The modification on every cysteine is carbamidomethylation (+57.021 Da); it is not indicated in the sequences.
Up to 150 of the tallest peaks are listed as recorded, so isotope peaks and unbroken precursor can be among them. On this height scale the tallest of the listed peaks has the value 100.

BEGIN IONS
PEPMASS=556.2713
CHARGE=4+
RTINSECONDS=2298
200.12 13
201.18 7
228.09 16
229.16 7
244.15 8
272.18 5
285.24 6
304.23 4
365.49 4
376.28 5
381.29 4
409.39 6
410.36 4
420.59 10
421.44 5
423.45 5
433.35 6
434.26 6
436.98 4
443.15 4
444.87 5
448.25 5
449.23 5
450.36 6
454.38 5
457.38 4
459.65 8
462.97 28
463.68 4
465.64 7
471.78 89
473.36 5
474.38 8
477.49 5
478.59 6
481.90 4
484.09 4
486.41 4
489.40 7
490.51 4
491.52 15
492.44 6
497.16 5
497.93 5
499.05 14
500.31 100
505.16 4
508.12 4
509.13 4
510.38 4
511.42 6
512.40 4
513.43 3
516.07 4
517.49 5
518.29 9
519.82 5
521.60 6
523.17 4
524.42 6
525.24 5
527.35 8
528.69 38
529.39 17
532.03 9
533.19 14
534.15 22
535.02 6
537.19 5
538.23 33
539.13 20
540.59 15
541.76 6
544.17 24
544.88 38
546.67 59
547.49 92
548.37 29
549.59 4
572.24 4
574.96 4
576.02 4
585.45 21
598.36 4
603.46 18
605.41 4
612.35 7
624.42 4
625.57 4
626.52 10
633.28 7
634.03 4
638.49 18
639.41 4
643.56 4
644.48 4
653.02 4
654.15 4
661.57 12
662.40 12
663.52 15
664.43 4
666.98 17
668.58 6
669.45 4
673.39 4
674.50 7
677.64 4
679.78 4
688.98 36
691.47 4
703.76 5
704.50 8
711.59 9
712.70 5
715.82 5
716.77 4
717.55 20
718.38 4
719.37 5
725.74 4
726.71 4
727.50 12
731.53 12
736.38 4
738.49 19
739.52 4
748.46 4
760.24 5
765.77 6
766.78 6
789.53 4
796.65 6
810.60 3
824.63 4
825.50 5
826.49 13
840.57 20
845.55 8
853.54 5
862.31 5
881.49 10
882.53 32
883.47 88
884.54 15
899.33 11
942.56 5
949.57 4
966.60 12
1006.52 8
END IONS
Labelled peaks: no assignments
Leading candidate: no peptide assigned

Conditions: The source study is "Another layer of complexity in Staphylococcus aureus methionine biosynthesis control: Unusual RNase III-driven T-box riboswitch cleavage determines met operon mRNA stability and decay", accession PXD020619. Material from Staphylococcus aureus subsp. aureus str. Newman was analysed. Sample conditions: strain: Newman; material: cells; medium: chemically defined medium without methionine; treatment: methionine addition after methionine deprivation; dose: 10 mM methionine; time: 60 min after methionine addition; method: Orbitrap Elite, label-free. Proteins were proteolysed with trypsin. Fragmentation type: CID. Fragment masses are of low resolution, good to about 0.5 m/z.